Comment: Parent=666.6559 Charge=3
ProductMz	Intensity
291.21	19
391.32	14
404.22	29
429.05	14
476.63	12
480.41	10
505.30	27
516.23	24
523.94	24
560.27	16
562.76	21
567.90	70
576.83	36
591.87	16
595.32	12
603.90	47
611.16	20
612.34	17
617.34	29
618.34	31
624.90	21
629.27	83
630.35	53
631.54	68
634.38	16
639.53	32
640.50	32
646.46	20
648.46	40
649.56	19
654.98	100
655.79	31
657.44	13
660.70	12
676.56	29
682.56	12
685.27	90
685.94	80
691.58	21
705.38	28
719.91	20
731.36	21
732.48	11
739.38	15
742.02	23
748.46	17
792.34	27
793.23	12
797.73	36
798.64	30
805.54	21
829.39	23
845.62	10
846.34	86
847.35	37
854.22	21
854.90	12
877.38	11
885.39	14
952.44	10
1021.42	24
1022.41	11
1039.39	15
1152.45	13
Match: IDGTEIYC[Carbamidomethyl]SIDNGGVLGSK
Certainty: firm
Chemical formula: C84H136N22O32S
Precursor error: +2.3 ppm
Intensity explained: 53%
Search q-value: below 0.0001
From protein: Pyruvate kinase (B2M23_14070, A0AAC9QVP6)
Position in protein: 135-153
Observed mass: 1996.946 Da
Order taken from the database: I1-D2, G3-E5, G17-K19
Marked peaks: y3 +GSK 291.21, y4 +L 404.22, y6 +GV 560.27, y7 +G 617.34, y8 +N 731.36, y9 +D 846.34, y10²⁺ +I 480.41, y11²⁺ +S 523.94, y12²⁺ +C[Carbamidomethyl] 603.90, y13²⁺ +Y 685.27, y14²⁺ +I 742.02, y17²⁺ +GTE 885.39, b5 516.23, b6 +I 629.27, b7 +Y 792.34, b8 +C[Carbamidomethyl] 952.44, b9 +S 1039.39, b10 +I 1152.45, b10²⁺ 576.83, b11²⁺ +D 634.38, b12²⁺ +N 691.58, b13²⁺ +G 719.91, b14²⁺ +G 748.46, b15²⁺ +V 797.73, b16²⁺ +L 854.90, y9-NH3 829.39, b9-H2O 1021.42, b10-H2O²⁺ 567.90, b14-H2O²⁺ 739.38, precursor-H2O³⁺ 660.70, y8 isotope 732.48, b7 isotope 793.23, y9 isotope 847.35, b9-H2O isotope 1022.41

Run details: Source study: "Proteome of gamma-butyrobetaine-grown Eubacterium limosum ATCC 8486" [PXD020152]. The origin of the sample is Eubacterium limosum. Sample conditions: strain: ATCC 8486; genome: CP019962.1; material: cells; treatment: gamma-butyrobetaine as growth substrate; dose: 50 mM; medium: defined anaerobic low salt medium. The proteins had been digested by trypsin. Spectra were acquired on Orbitrap Fusion. The fragment scans are low resolution (about ±0.5 m/z).